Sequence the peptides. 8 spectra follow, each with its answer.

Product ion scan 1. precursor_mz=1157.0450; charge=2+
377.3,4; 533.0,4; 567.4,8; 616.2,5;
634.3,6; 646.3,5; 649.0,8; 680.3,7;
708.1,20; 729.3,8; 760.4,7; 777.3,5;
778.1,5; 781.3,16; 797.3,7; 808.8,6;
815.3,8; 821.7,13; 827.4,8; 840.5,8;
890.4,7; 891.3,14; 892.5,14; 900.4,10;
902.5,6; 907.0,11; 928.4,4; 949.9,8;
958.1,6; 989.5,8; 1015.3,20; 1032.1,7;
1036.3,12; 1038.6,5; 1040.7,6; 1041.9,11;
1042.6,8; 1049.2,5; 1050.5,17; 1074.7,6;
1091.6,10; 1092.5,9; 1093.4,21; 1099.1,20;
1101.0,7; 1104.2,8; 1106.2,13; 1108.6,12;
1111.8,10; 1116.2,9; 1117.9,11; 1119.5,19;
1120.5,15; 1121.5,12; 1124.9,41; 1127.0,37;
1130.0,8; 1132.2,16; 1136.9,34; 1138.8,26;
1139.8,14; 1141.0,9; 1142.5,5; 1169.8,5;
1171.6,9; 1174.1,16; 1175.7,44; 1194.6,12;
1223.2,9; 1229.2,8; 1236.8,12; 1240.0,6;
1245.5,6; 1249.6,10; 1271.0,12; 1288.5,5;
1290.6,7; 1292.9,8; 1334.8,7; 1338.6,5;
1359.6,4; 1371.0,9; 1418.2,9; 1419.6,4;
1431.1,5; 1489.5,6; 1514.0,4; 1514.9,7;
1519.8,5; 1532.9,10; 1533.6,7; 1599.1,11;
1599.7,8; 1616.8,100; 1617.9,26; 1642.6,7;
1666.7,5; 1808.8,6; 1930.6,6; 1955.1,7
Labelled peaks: 377.3 y3+ | 634.3 y6+ | 781.3 y7+ | 1175.7 y11+ | 1290.6 y12+ | 1519.8 y14+ | 760.4 y14++ | 1616.8 y15+ | 808.8 y15++ | 958.1 y18++ | 1015.3 y19++ | 1050.5 y20++ | 1138.8 b11+ | 1532.9 b15+ | 840.5 b16++ | 1808.8 b17+ | 616.2 y6-H2O+ | 900.4 y8-H2O+ | 1599.7 y15-NH3+ | 567.4 b6-NH3+ | 680.3 b7-NH3+ | 777.3 b8-NH3+ | 1514.9 b15-H2O+ | 1139.8 b11+ M+1 | 1617.9 y15+ M+1
Hits:
1. NVANQGLPTQN(deam)GVTHFEAGDSR, 98%
Modifications: deamidation on N11
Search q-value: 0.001

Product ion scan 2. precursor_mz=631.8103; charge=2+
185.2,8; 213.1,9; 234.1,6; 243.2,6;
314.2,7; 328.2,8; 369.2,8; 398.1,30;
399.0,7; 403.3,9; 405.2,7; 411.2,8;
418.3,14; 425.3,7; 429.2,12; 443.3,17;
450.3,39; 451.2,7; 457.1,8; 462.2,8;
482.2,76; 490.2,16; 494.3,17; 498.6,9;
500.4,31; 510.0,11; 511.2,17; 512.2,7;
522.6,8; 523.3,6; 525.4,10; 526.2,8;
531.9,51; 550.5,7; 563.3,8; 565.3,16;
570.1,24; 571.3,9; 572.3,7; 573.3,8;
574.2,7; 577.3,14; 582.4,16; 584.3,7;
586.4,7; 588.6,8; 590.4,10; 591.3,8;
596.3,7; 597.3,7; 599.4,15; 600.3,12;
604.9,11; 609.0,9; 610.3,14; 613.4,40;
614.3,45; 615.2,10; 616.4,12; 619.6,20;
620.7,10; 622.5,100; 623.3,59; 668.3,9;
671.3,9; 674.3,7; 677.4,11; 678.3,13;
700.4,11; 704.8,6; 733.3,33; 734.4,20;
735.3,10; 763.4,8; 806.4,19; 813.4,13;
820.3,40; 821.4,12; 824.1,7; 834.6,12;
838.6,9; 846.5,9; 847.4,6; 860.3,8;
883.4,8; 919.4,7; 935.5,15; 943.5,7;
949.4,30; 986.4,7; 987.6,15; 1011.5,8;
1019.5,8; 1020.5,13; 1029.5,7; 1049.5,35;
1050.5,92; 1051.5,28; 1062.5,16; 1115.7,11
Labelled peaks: 234.1 y2+ | 450.3 y4+ | 563.3 y5+ | 677.4 y6+ | 806.4 y7+ | 935.5 y8+ | 1050.5 y9+ | 582.4 y10++ | 213.1 b2+ | 328.2 b3+ | 457.1 b4+ | 586.4 b5+ | 700.4 b6+ | 813.4 b7+ | 1029.5 b9+ | 883.4 b8-NH3+ | 1011.5 b9-H2O+ | 185.2 a2+ | 429.2 a4+ | 622.5 p-H2O++ | 451.2 y4+ M+1 | 1051.5 y9+ M+1
Hits:
1. VIN(deam)EENISESK, 98%
Modifications: deamidation on N3
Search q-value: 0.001

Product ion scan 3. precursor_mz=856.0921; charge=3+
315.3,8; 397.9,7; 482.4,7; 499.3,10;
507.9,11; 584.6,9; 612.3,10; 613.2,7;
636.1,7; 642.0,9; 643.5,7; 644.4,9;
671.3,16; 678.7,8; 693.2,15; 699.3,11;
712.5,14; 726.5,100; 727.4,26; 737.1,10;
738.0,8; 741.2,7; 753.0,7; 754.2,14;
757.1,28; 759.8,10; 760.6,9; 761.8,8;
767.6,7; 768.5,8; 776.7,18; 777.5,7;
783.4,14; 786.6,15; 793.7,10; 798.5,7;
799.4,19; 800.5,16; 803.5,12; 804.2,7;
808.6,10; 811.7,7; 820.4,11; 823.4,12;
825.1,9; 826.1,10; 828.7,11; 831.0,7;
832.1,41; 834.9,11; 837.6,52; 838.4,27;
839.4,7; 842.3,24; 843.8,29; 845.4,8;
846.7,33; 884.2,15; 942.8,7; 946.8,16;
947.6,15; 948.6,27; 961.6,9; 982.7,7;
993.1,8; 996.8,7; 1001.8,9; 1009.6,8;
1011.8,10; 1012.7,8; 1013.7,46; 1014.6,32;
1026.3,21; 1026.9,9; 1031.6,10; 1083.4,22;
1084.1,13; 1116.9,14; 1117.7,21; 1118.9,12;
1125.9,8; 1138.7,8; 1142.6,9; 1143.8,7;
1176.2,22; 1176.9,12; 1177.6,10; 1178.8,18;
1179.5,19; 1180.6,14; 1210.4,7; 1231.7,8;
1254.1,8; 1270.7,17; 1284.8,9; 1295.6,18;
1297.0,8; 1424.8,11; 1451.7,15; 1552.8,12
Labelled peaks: 315.3 y3+ | 803.5 y7+ | 1013.7 y9+ | 1142.6 y10+ | 1270.7 y11+ | 636.1 y11++ | 884.2 y16++ | 799.4 b7+ | 1295.6 b12+ | 712.5 b13++ | 1552.8 b14+ | 946.8 b17++ | 671.3 b6+ or y12++ | 1014.6 y9+ M+1
Hits:
1. VEEEALKPAQEAQEPLEETEPAK with an M+1 precursor, 99%
Modifications: none
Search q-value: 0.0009

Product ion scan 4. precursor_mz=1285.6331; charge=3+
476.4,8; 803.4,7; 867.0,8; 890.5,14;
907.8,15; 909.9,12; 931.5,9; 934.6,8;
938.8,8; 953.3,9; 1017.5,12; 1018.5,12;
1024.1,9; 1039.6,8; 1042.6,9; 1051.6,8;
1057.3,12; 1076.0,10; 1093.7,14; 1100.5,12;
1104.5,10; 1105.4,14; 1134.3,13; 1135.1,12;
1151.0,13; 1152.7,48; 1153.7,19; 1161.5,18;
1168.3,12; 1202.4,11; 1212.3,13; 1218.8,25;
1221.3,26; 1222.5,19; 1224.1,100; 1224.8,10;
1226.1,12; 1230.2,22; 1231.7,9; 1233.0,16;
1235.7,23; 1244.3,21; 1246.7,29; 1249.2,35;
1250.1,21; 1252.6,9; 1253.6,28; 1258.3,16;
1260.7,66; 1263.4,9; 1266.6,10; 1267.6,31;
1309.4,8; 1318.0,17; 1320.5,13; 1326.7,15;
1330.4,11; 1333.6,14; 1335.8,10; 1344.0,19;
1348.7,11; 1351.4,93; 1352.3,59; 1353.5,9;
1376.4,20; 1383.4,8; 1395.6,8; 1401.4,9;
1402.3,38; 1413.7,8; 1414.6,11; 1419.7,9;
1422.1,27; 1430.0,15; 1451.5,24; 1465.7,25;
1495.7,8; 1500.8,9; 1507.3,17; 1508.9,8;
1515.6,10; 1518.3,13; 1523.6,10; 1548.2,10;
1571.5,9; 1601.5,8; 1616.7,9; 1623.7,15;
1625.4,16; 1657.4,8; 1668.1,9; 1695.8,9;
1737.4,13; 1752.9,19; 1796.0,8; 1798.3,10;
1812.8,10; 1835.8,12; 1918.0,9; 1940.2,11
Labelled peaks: 476.4 y4+ | 1017.5 y9+ | 1104.5 y10+ | 1623.7 y15+ | 1752.9 y16+ | 1351.4 y25++ | 1451.5 y27++ | 1515.6 y28++ | 1051.6 b10+ | 1152.7 b11+ | 803.4 y7-H2O+ | 934.6 b9-H2O+ | 1153.7 b11+ M+1
Hits:
1. AIPVSVEQQVTPPPKEDVSVETTDDSSPVSEETDIK with an M+2 precursor, 90%
Modifications: none
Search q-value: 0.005

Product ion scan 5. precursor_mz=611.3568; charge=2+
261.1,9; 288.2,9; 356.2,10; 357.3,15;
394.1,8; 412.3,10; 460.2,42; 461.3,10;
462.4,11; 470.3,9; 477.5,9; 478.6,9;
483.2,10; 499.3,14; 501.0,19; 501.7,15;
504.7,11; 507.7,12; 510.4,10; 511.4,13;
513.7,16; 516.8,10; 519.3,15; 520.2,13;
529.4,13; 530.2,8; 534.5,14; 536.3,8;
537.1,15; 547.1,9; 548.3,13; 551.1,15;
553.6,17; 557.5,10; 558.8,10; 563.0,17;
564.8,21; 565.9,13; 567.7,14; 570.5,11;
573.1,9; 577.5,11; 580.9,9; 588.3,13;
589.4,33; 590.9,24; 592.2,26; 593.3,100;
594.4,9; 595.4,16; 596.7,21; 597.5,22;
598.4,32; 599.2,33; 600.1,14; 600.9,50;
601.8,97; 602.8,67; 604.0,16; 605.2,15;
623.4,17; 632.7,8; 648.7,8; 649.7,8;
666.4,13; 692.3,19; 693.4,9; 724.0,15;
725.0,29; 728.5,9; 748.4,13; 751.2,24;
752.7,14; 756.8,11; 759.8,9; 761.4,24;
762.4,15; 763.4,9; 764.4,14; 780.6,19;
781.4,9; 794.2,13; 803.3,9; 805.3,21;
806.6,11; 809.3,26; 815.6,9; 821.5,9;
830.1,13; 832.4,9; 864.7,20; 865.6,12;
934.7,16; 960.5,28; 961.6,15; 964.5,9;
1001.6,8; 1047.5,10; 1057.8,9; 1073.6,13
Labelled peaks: 460.2 y4+ | 751.2 y7+ | 864.7 y8+ | 357.3 b3+ | 470.3 b4+ | 761.4 b7+ | 599.2 b5-H2O+ | 601.8 p-H2O++ | 461.3 y4+ M+1 | 600.1 b5-H2O+ M+1 | 762.4 b7+ M+1 | 865.6 y8+ M+1
Hits:
1. WAVLFSGSLLK with an M+1 precursor, 90%
Modifications: none
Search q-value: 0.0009

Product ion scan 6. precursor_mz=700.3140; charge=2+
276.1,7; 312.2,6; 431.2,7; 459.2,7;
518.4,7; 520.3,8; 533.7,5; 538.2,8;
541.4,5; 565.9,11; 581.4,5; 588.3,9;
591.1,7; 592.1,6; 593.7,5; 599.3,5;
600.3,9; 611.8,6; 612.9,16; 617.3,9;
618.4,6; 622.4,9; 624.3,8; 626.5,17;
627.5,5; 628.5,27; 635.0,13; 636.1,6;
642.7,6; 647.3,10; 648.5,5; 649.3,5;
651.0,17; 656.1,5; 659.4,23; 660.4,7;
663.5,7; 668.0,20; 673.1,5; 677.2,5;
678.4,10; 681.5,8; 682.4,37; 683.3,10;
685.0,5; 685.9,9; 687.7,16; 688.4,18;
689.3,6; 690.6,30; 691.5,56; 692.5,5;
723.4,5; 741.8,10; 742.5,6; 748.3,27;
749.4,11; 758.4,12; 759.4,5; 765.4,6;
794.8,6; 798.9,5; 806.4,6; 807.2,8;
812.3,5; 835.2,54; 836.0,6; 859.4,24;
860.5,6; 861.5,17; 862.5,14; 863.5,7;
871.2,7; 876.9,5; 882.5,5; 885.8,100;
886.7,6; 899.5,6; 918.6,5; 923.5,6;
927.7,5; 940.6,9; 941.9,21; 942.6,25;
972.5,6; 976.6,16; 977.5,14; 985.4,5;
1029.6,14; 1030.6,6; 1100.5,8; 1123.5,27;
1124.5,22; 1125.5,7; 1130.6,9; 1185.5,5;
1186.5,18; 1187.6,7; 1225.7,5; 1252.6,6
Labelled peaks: 518.4 y4+ | 647.3 y5+ | 748.3 y6+ | 861.5 y7+ | 976.6 y8+ | 1123.5 y9+ | 626.5 y11++ | 276.1 b3+ | 538.2 b5+ | 520.3 b5-H2O+ | 690.6 p-H2O++ | 749.4 y6+ M+1 | 1124.5 y9+ M+1
Hits:
1. M(ox)GAFDITEEVDR with an M+1 precursor, 99%
Modifications: oxidation on M1
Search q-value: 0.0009

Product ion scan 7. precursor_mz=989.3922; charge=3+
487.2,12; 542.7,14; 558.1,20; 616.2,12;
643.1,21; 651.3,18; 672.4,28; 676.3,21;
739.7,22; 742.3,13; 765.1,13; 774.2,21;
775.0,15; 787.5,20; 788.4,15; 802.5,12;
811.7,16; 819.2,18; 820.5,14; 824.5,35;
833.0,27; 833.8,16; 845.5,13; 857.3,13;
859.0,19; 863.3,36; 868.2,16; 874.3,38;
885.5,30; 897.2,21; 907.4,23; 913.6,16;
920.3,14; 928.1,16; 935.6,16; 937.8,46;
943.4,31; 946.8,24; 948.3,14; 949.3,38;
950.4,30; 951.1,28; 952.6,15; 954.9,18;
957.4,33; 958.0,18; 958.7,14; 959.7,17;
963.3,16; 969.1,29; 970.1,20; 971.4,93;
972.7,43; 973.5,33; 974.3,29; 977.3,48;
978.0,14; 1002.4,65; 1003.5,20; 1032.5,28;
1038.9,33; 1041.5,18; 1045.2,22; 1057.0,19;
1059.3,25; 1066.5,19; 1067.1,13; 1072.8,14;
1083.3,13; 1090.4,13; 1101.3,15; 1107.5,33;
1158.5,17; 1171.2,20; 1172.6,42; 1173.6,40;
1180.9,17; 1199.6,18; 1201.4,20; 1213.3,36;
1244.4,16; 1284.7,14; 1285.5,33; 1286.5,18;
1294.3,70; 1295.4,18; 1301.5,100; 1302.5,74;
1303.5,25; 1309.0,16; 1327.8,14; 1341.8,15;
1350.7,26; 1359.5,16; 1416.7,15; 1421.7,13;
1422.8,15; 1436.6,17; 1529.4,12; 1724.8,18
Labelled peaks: 1107.5 y10+ | 1436.6 y13+ | 487.2 b6+ | 672.4 b8+ | 787.5 b9+ | 973.5 b11+ | 1101.3 b13+ | 1172.6 b14+ | 1301.5 b15+ | 651.3 b15++ | 1302.5 b15+ M+1
Hits:
1. SAAEGAGQDDAGAAEPMEAENPNSEDAMET with an M+1 precursor, 85%
2. something else, 15%
Modifications: none
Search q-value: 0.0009

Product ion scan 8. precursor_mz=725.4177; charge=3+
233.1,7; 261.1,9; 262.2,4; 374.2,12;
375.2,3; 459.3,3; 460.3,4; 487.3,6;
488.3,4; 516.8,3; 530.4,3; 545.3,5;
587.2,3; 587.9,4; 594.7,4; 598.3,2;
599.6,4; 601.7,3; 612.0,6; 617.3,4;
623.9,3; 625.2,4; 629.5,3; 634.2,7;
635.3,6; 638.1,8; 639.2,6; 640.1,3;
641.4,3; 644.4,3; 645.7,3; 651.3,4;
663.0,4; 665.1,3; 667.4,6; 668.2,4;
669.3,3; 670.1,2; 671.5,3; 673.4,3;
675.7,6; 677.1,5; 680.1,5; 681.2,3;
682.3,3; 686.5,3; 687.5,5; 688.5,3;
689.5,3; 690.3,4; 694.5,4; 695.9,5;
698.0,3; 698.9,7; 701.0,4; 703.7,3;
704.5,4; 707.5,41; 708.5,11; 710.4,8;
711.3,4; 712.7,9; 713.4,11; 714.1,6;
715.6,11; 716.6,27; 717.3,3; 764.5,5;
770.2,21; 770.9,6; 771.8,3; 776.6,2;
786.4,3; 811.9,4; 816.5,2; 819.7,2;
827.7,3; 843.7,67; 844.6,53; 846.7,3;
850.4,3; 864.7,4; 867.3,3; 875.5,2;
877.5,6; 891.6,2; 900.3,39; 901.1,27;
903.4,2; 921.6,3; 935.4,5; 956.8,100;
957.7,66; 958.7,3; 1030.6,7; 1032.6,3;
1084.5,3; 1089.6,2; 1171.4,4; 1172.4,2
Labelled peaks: 460.3 y4+ | 644.4 y6+ | 713.4 y13++ | 770.2 y14++ | 843.7 y15++ | 900.3 y16++ | 261.1 b2+ | 374.2 b3+ | 487.3 b4+ | 1089.6 b9+ | 715.6 b12++ | 233.1 a2+ | 956.8 y17++ or b17++ | 375.2 b3+ M+1
Hits:
1. LFLLFNPEDDKPVAIVTLK with an M+2 precursor, 98%
Modifications: none
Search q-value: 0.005

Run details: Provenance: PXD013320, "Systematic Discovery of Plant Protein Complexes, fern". Species: Ceratopteris richardii. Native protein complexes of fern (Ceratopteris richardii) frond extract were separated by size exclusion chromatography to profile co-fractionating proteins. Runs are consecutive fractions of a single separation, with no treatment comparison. Digestion was done with trypsin. Data acquired on Orbitrap Fusion. Fragment m/z values are accurate only to about 0.5.